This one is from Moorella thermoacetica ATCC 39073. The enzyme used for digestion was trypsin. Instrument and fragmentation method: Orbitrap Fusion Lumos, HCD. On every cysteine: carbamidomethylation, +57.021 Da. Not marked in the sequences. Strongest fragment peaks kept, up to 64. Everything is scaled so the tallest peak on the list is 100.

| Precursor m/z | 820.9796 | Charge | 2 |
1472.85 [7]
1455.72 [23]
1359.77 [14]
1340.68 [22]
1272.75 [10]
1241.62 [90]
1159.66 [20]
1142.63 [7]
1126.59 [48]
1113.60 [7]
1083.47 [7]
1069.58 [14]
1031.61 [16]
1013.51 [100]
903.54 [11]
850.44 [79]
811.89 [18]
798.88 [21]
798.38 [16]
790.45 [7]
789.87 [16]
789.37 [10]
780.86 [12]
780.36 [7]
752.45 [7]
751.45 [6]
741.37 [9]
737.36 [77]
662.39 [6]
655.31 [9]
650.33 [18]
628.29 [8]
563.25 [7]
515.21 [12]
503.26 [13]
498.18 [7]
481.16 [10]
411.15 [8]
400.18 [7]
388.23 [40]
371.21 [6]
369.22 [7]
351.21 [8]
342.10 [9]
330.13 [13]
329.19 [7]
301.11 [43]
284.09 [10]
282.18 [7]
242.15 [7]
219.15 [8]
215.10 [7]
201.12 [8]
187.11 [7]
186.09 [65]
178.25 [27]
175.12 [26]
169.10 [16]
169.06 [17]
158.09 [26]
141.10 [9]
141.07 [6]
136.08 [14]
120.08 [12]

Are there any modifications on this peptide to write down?
None to report.

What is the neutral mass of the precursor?
A neutral mass of 1639.945 Da follows from (m/z − 1.00728) × 2.

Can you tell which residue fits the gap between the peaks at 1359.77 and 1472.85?
Spacing 113.08 -> leucine or isoleucine (L/I), residue mass 113.08.

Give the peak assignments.
120.08 -> imm. F; 141.10 -> a2; 158.09 -> y1-NH3; 169.10 -> b2; 175.12 -> y1; 282.18 -> b3; 351.21 -> b4-H2O; 369.22 -> b4; 662.39 -> y5; 790.45 -> y6; 903.54 -> y7; 1031.61 -> y8; 1142.63 -> y9-NH3; 1159.66 -> y9; 1272.75 -> y10; 1359.77 -> y11; 1472.85 -> y12

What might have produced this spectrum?
PALSLQQLQLINFR
Est. probability: 0.99
Another precursor seems to contribute: NADVDLYISFDNVR (2+), giving 186.09 -> b2; 301.11 -> b3; 388.23 -> y3; 400.18 -> b4; 503.26 -> y4; 515.21 -> b5; 628.29 -> b6; 650.33 -> y5; 737.36 -> y6; 850.44 -> y7; 1013.51 -> y8; 1126.59 -> y9; 1241.62 -> y10; 1340.68 -> y11; 1455.72 -> y12